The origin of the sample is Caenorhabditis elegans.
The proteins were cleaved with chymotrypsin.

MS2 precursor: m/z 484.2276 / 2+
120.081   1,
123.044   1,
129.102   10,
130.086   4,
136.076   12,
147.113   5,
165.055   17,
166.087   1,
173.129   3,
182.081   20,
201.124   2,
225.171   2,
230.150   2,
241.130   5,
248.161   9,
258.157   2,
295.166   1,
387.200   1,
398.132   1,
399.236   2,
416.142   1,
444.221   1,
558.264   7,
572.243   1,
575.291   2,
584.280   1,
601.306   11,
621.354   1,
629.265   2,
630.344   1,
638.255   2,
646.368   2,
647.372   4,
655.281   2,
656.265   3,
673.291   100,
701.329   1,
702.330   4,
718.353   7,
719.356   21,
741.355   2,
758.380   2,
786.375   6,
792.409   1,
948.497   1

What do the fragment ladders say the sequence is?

The precursor ion (m/z 484.2276, charge 2+) has a neutral mass of 966.441 Da.

b ions read from the N-terminal end; the starting point is a proton (1.007):
b2 258.157: +257.150 = perhaps E + K, or R + T (order unknown)
b3 387.200: +129.043 = E
b4 444.221: +57.021 = G
b5 558.264: +114.043 = N
b6 673.291: +115.027 = D
b7 786.375: +113.084 = L/I
Mass difference, last b ion to MH+ minus H2O: 163.06 = Y

The steps fix <gap 257.150>EGNDLY, where a mass stands for residues that they leave open. I and L are not distinguished.

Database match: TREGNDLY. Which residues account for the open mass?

TR accounts for the 257.150 gap (calc. 257.149).
Whole peptide: calculated 966.441 Da, measured 966.441.

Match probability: 0.99
Marked peaks: 136.08 (Y immonium) | 182.08 (y_1) | 241.13 (b_2-NH3) | 258.16 (b_2) | 295.17 (y_2) | 387.20 (b_3) | 416.14 (int. EGND) | 444.22 (b_4) | 558.26 (b_5) | 655.28 (b_6-H2O) | 656.27 (b_6-NH3) | 673.29 (b_6) | 758.38 (a_7) | 786.38 (b_7)